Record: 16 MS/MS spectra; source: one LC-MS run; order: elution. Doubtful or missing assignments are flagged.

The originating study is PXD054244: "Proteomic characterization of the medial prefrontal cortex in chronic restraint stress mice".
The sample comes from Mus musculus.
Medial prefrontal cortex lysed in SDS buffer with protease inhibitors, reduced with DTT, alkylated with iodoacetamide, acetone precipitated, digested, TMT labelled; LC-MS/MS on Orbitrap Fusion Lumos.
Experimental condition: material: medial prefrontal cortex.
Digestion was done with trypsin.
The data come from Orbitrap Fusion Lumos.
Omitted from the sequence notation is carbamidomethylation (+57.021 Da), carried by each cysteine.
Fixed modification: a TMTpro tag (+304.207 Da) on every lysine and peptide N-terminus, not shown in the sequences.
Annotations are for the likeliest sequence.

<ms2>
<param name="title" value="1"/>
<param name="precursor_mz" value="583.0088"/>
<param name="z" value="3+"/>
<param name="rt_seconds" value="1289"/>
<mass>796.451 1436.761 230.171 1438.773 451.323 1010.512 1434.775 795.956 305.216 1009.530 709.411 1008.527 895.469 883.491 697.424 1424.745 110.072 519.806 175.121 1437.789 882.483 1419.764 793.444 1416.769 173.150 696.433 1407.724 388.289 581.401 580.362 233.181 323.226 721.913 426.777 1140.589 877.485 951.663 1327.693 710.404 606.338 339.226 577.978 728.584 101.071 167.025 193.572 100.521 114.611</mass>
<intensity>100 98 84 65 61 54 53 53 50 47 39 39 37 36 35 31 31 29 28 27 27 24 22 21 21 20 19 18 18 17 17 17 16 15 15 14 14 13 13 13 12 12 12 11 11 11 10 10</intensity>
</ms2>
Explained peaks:
* 451.323 = y1
* 580.362 = y2
* 709.411 = y3
* 895.469 = y5
* 1010.512 = y6
* 426.777 = b2++
* 519.806 = b4++
* 305.216 = cleaved tag
Plausible peptides:
  KDADEEK	98%

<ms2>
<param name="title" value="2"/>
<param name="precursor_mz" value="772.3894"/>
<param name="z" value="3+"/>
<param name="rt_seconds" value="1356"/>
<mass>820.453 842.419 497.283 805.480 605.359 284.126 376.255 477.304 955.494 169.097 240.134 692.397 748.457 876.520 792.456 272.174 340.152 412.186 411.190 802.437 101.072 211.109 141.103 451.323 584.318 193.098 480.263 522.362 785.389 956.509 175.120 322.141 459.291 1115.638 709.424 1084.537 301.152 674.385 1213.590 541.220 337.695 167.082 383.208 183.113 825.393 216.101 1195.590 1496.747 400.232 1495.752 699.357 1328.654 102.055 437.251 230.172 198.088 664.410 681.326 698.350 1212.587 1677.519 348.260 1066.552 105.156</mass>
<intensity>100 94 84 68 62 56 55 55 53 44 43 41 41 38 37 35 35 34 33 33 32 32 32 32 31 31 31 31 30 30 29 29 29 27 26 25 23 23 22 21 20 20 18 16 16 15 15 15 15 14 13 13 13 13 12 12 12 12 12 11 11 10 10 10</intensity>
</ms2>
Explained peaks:
* 175.120 = y1
* 400.232 = y3
* 497.283 = y4
* 584.318 = y5
* 698.350 = y6
* 785.389 = y7
* 842.419 = y8
* 955.494 = y9
* 1084.537 = y10
* 1212.587 = y11
* 376.255 = b1
* 477.304 = b2
* 605.359 = b3
* 692.397 = b4
* 820.453 = b5
* 383.208 = y3-NH3
* 480.263 = y4-NH3
* 681.326 = y6-NH3
* 825.393 = y8-NH3
* 1195.590 = y11-NH3
* 459.291 = b2-H2O
* 674.385 = b4-H2O
* 802.437 = b5-H2O
* 1213.590 = b9-H2O
* 348.260 = a1
* 792.456 = a5
* 141.103 = int PA-CO
* 169.097 = int PA
* 198.088 = int QS-H2O
* 216.101 = int QS
* 284.126 = int PAD
* 412.186 = int QPAD
* 101.072 = imm. Q
* 102.055 = imm. E
Plausible peptides:
  ATQSQPADQELGSNSPPQR	90%

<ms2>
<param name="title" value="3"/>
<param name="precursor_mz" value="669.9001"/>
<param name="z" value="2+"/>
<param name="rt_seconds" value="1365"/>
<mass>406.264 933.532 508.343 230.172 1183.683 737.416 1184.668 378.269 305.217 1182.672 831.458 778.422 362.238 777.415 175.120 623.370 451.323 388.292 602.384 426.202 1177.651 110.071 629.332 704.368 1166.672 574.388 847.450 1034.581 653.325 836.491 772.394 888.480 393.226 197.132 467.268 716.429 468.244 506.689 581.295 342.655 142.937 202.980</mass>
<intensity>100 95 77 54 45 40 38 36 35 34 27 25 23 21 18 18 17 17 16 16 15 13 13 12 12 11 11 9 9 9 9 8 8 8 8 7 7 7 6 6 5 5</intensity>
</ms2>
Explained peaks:
* 451.323 = y1
* 508.343 = y2
* 623.370 = y3
* 737.416 = y4
* 836.491 = y5
* 933.532 = y6
* 467.268 = y6++
* 406.264 = b1
* 602.384 = b3
* 716.429 = b4
* 831.458 = b5
* 888.480 = b6
* 378.269 = a1
* 574.388 = a3
* 426.202 = int PVND
* 305.217 = cleaved tag
Plausible peptides:
  TPVNDGK	99%

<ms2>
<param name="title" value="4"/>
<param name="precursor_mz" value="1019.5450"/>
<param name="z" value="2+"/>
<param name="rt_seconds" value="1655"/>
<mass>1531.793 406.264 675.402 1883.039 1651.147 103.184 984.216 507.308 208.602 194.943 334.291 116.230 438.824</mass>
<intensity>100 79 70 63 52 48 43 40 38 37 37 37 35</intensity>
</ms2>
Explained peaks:
* 1531.793 = y15
* 406.264 = b1
* 507.308 = b2
* 675.402 = b4
Plausible peptides:
  TTPAPSTNSVLSTSTNR	60%

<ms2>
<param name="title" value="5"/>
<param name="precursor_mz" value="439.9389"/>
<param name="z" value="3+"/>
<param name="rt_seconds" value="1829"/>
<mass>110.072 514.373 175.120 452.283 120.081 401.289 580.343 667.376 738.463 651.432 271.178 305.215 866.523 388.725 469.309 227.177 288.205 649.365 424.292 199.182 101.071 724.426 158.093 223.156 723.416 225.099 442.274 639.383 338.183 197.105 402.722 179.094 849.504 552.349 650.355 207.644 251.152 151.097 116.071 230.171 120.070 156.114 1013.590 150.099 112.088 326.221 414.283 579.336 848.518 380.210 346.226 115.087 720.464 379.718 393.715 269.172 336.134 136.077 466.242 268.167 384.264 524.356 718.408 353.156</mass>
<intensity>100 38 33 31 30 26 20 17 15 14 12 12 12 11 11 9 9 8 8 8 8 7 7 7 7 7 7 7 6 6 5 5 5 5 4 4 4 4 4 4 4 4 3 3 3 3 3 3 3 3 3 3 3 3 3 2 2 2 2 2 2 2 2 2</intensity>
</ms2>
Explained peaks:
* 175.120 = y1
* 288.205 = y2
* 401.289 = y3
* 514.373 = y4
* 651.432 = y5
* 326.221 = y5++
* 738.463 = y6
* 866.523 = y7
* 452.283 = b1
* 580.343 = b2
* 667.376 = b3
* 402.722 = b4++
* 158.093 = y1-NH3
* 271.178 = y2-NH3
* 384.264 = y3-NH3
* 848.518 = y7-H2O
* 849.504 = y7-NH3
* 649.365 = b3-H2O
* 650.355 = b3-NH3
* 393.715 = b4-H2O++
* 424.292 = a1
* 552.349 = a2
* 639.383 = a3
* 197.105 = int SH-CO
* 199.182 = int II-CO
* 223.156 = int HI-CO
* 225.099 = int SH
* 227.177 = int II
* 251.152 = int HI
* 338.183 = int SHI
* 353.156 = int QSH
* 466.242 = int QSHI
* 101.071 = imm. Q
* 110.072 = imm. H
* 112.088 = imm. R-NH3
* 120.081 = imm. F
* 305.215 = cleaved tag
Plausible peptides:
  FQSHIIIR	99%

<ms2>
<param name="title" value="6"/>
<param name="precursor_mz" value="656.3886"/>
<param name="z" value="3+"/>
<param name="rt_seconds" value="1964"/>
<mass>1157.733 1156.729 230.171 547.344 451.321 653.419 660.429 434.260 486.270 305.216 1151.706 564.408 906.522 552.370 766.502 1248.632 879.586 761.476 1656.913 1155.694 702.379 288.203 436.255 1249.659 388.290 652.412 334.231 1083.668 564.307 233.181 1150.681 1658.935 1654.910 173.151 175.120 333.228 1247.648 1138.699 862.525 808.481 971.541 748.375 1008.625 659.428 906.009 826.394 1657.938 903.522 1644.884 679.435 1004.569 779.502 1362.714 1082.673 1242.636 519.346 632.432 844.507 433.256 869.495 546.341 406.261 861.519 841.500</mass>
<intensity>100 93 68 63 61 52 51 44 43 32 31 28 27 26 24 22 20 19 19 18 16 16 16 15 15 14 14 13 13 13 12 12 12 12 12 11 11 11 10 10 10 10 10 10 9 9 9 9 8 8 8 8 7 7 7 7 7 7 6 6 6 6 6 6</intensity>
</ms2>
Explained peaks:
* 451.321 = y1
* 564.408 = y2
* 679.435 = y3
* 808.481 = y4
* 971.541 = y5
* 486.270 = y5++
* 436.255 = b1
* 564.307 = b2
* 702.379 = b6++
* 305.216 = cleaved tag
Plausible peptides:
  MQKYEDIK	99%

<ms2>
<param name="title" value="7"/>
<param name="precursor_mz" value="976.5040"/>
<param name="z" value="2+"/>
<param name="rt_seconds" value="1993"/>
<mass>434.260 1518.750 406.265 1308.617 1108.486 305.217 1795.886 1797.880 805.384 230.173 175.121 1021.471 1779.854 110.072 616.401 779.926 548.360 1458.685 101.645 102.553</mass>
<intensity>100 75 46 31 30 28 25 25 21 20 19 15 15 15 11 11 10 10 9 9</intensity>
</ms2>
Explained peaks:
* 175.121 = y1
* 805.384 = y6
* 1021.471 = y8
* 1108.486 = y9
* 1308.617 = y11
* 1518.750 = y13
* 434.260 = b1
* 406.265 = a1
* 616.401 = a3
* 110.072 = imm. H
* 305.217 = cleaved tag
Plausible peptides:
  EPITVSSEQMSHFR	90%

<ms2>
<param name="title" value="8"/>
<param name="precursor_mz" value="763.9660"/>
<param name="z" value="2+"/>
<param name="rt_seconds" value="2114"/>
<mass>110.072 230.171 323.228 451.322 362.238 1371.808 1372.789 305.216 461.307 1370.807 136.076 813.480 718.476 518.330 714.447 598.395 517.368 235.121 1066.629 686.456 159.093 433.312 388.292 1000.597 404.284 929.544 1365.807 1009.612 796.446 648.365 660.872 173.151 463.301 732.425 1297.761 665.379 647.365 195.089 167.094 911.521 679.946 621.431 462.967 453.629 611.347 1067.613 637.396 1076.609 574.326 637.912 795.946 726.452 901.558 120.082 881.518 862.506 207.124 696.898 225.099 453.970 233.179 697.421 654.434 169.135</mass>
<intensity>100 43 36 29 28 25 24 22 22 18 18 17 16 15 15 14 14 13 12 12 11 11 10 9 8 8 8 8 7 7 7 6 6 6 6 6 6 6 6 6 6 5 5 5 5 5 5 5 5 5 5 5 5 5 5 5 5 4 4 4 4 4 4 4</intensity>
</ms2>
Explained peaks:
* 451.322 = y1
* 598.395 = y2
* 726.452 = y3
* 813.480 = y4
* 1009.612 = y6
* 1066.629 = y7
* 362.238 = b1
* 461.307 = b2
* 518.330 = b3
* 714.447 = b5
* 929.544 = b7
* 1076.609 = b8
* 433.312 = a2
* 686.456 = a5
* 120.082 = imm. F
* 305.216 = cleaved tag
Plausible peptides:
  GVGPVSQFK	99%

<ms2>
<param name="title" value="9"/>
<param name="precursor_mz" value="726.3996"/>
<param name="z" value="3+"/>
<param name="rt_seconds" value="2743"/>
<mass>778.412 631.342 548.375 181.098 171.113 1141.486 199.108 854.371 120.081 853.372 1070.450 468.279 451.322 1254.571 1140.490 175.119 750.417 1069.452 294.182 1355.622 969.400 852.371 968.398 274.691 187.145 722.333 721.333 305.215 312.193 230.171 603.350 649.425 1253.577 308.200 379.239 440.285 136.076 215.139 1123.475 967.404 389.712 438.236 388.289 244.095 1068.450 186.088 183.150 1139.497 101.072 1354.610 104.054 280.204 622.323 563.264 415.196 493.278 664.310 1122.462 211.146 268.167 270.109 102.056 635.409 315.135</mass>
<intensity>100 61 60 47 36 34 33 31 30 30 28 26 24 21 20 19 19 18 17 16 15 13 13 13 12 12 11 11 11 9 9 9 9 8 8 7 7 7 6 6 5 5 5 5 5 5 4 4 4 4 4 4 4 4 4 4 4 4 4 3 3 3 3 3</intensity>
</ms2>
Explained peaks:
* 451.322 = y1
* 548.375 = y2
* 274.691 = y2++
* 649.425 = y3
* 468.279 = b1
* 631.342 = b2
* 778.412 = b3
* 440.285 = a1
* 750.417 = a3
* 308.200 = int PPI
* 493.278 = int PPIAN
* 622.323 = int PPIANE
* 102.056 = imm. E
* 120.081 = imm. F
* 136.076 = imm. Y
* 305.215 = cleaved tag
Plausible peptides:
  YYFPPIANEETPK	99%

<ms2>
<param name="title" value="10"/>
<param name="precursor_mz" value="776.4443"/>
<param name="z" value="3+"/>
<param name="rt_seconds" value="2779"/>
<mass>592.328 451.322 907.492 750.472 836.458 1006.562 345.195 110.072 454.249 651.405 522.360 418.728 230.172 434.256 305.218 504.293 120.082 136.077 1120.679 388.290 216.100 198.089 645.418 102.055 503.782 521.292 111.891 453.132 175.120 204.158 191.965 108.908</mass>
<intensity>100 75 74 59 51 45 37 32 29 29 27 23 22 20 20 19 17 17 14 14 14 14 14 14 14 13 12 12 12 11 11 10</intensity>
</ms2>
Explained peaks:
* 451.322 = y1
* 522.360 = y2
* 651.405 = y3
* 750.472 = y4
* 434.256 = b1
* 521.292 = b2
* 592.328 = b3
* 836.458 = b5
* 907.492 = b6
* 1006.562 = b7
* 198.089 = int NT-H2O
* 216.100 = int NT
* 102.055 = imm. E
* 120.082 = imm. F
* 305.218 = cleaved tag
Plausible peptides:
  ESAPFAVIGSNTVVEAK	99%

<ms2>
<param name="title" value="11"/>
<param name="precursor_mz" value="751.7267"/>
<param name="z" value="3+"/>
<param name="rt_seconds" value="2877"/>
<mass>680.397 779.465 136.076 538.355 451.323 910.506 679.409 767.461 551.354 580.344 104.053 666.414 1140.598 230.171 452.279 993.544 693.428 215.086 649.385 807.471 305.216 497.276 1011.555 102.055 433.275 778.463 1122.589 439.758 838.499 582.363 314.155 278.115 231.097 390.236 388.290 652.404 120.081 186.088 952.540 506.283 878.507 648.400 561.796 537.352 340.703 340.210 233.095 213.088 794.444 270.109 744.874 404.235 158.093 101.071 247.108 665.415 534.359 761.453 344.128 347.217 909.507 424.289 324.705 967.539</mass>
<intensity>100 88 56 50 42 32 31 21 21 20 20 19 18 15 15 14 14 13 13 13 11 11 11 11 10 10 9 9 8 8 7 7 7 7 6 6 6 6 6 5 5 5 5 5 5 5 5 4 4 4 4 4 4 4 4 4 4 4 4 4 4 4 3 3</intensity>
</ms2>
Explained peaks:
* 451.323 = y1
* 582.363 = y2
* 340.210 = y3++
* 794.444 = y4
* 433.275 = b1
* 580.344 = b2
* 693.428 = b3
* 807.471 = b4
* 878.507 = b5
* 344.128 = int MDP
* 101.071 = imm. Q
* 102.055 = imm. E
* 104.053 = imm. M
* 120.081 = imm. F
* 136.076 = imm. Y
* 305.216 = cleaved tag
Plausible peptides:
  QFLNAESAYMDPMK	99%
Apparently also in the isolation window: FVEVMTEYNATQSK [z=3] - y2 538.355, b2 551.354, y3 666.414, b3 680.397, y4 767.461, b4 779.465, y5 838.499, b5 910.506, y6 952.540, b6 1011.555, b7 1140.598

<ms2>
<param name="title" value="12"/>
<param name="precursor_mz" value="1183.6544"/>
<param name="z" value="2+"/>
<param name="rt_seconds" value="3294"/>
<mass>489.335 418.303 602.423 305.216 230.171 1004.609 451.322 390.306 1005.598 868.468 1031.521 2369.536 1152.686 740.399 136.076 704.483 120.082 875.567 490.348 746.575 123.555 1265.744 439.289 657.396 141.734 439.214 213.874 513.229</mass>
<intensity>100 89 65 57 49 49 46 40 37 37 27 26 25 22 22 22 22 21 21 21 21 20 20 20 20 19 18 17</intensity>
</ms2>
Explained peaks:
* 451.322 = y1
* 740.399 = y3
* 868.468 = y4
* 1031.521 = y5
* 418.303 = b1
* 489.335 = b2
* 602.423 = b3
* 875.567 = b6
* 1004.609 = b7
* 390.306 = a1
* 120.082 = imm. F
* 136.076 = imm. Y
* 305.216 = cleaved tag
Plausible peptides:
  LALTTAEFLAYQCEK	99%

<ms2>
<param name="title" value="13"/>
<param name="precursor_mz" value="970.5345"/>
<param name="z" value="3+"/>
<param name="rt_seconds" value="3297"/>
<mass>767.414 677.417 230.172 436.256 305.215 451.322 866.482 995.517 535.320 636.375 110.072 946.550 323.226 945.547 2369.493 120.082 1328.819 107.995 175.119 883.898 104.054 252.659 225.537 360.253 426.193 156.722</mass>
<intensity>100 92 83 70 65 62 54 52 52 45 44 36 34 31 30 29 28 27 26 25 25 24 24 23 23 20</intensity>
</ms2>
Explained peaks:
* 451.322 = y1
* 436.256 = b1
* 535.320 = b2
* 636.375 = b3
* 767.414 = b4
* 866.482 = b5
* 995.517 = b6
* 104.054 = imm. M
* 305.215 = cleaved tag
Plausible peptides:
  MVTMVEIDQMVIDGCKK	90%

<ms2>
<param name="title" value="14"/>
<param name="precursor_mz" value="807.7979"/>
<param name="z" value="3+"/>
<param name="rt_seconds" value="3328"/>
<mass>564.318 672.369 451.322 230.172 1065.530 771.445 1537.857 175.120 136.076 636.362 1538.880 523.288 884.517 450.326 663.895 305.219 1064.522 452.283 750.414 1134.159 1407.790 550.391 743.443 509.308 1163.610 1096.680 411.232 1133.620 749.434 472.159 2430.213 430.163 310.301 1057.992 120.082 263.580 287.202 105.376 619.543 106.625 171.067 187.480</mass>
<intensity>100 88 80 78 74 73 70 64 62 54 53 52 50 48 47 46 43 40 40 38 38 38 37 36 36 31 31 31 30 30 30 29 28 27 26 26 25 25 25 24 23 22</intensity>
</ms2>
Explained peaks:
* 175.120 = y1
* 564.318 = y4
* 1537.857 = y10
* 452.283 = b1
* 509.308 = b2
* 672.369 = b3
* 771.445 = b4
* 884.517 = b5
* 743.443 = a4
* 120.082 = imm. F
* 136.076 = imm. Y
Plausible peptides:
  FGYVLPDITKDELFR	99%

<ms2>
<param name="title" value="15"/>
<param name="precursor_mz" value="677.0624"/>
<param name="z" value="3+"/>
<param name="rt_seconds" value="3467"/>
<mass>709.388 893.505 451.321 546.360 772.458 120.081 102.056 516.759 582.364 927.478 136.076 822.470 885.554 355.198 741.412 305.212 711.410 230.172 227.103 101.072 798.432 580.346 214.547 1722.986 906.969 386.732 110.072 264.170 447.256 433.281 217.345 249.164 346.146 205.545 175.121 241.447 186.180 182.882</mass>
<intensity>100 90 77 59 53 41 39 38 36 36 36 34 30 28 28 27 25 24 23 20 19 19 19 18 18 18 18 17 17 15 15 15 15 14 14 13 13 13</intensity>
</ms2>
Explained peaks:
* 451.321 = y1
* 582.364 = y2
* 711.410 = y3
* 433.281 = b1
* 580.346 = b2
* 709.388 = b3
* 822.470 = b4
* 893.505 = b5
* 101.072 = imm. Q
* 102.056 = imm. E
* 120.081 = imm. F
Plausible peptides:
  QFELALQLAEMK	99%

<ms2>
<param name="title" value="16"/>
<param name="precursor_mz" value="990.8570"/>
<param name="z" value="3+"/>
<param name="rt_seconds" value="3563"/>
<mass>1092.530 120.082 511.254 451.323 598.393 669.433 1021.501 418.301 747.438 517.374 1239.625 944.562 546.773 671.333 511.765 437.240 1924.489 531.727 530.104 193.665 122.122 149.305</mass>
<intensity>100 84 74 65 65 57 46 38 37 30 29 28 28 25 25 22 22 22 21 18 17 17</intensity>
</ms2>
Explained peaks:
* 451.323 = y1
* 598.393 = y2
* 669.433 = y3
* 944.562 = y5
* 418.301 = b1
* 517.374 = b2
* 1021.501 = b7
* 1092.530 = b8
* 1239.625 = b9
* 120.082 = imm. F
Plausible peptides:
  IVDDCGGAFTMGTIGGGIFQAFK	90%